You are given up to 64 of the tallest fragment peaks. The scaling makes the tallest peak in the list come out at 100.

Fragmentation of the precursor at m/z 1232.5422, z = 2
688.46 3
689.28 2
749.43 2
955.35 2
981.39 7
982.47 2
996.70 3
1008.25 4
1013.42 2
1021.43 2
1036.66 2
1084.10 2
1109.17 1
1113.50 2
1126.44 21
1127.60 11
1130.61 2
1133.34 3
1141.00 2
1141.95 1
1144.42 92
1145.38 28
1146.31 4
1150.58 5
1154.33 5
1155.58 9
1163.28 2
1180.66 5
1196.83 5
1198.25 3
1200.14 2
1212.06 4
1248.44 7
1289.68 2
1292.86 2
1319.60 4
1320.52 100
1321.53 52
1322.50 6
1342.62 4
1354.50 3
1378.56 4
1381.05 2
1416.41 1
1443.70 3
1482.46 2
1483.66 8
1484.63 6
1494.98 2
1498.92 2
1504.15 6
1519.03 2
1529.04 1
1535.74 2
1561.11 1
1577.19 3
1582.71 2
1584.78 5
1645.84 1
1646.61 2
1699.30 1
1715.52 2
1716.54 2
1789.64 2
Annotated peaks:
1320.52 → y10
1483.66 → y11
1584.78 → y12
981.39 → b8
1144.42 → b9
1354.50 → b11
1126.44 → b9-H2O
1127.60 → b9-H2O M+1
1145.38 → b9 M+1
1321.53 → y10 M+1
1484.63 → y11 M+1
Putative peptide: MEPVEYMTYPIQYYVDEFF, 90%
Elemental formula: C118H158N20O34S2; Precursor error: +0.3 ppm; Intensity explained: 69%; Bond coverage: 4 of 18; Measured neutral mass: 2463.070 Da; Stretches of unproven order: M1-M7, P10-I11, Q12-F19

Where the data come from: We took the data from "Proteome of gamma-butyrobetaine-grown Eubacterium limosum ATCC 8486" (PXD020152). The specimen is from Eubacterium limosum. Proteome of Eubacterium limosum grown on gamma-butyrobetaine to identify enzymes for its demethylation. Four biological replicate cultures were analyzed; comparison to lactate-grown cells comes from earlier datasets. Sample conditions: strain: ATCC 8486; genome: CP019962.1; material: cells; treatment: gamma-butyrobetaine as growth substrate; dose: 50 mM; medium: defined anaerobic low salt medium. The digest was prepared with trypsin. The spectra were recorded on Orbitrap Fusion. Fragments were measured at unit resolution, so match them within 0.5 m/z.